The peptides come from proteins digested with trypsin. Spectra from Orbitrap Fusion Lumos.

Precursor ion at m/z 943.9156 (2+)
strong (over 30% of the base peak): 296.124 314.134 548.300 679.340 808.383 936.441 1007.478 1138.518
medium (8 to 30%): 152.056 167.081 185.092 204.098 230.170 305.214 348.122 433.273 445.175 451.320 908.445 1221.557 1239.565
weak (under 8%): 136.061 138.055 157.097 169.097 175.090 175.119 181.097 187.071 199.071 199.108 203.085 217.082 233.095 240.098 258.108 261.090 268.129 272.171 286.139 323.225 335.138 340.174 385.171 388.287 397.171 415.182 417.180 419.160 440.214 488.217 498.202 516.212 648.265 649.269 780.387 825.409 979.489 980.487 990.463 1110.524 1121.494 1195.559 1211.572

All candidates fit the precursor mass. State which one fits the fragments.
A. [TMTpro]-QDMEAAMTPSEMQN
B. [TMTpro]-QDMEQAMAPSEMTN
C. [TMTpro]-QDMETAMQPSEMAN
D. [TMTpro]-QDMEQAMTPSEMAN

[TMTpro]-QDMEQAMTPSEMAN, choice D. Matched fragment ions of the b and y series: 4 for A, 7 for B, 9 for C and 11 for D.

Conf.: very high
Peak labels: 157.10 = int PS-28 | 167.08 = int PS-18 | 175.09 = int AM-28 | 181.10 = int TP-18 | 185.09 = int PS | 187.07 = y2-17 | 199.07 = int SE-18 | 199.11 = int TP | 203.09 = int AM | 204.10 = y2 | 217.08 = int SE | 233.10 = int MT | 240.10 = int EQ-18 | 258.11 = int EQ | 261.09 = int ME | 268.13 = int TPS-18 | 286.14 = int TPS | 296.12 = int PSE-18 | 305.21 = tag ion | 314.13 = int PSE | 335.14 = y3 | 348.12 = int SEM | 415.18 = int TPSE | 417.18 = int MTPS | 419.16 = int SEMA | 433.27 = b1 | 445.18 = int PSEM | 516.21 = int PSEMA | 548.30 = b2 | 648.27 = y6 | 679.34 = b3 | 780.39 = a4 | 808.38 = b4 | 908.45 = a5 | 936.44 = b5 | 979.49 = a6 | 980.49 = a6 iso1 | 1007.48 = b6 | 1110.52 = a7 | 1121.49 = b7-17 | 1138.52 = b7 | 1211.57 = a8 | 1221.56 = b8-18 | 1239.57 = b8